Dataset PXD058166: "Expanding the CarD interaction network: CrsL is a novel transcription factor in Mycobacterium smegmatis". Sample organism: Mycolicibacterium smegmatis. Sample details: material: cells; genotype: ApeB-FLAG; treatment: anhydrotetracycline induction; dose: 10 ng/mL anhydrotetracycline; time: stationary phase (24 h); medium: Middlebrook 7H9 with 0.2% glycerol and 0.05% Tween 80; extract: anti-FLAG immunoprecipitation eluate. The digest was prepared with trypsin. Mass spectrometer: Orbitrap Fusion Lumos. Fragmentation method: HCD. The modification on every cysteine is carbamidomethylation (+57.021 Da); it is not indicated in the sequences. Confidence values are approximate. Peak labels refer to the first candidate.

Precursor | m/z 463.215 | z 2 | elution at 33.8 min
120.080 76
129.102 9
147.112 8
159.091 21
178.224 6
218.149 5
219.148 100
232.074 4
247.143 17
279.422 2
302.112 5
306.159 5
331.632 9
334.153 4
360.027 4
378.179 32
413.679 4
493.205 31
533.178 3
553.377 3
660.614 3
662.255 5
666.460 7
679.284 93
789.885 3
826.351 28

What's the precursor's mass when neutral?
924.415 Da, from (m/z − 1.00728) × 2.

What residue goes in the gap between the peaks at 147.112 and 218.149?
A residue mass of 71.037, that of alanine (A), matches the observed gap of 71.037.

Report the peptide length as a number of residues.
7 residues in total.

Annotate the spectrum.
120.080 = imm. F, 129.102 = y1-H2O, 147.112 = y1, 159.091 = imm. W, 218.149 = y2, 219.148 = a2, 232.074 = int. CA, 247.143 = b2, 302.112 = int. WD, 306.159 = int. FW-CO, 331.632 = y5-NH3²⁺, 334.153 = int. FW, 378.179 = y3, 413.679 = y6²⁺, 493.205 = y4, 533.178 = int. WDCA, 662.255 = y5-NH3, 679.284 = y5, 826.351 = y6

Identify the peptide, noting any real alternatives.
VFWDCAK
Match probability: 0.99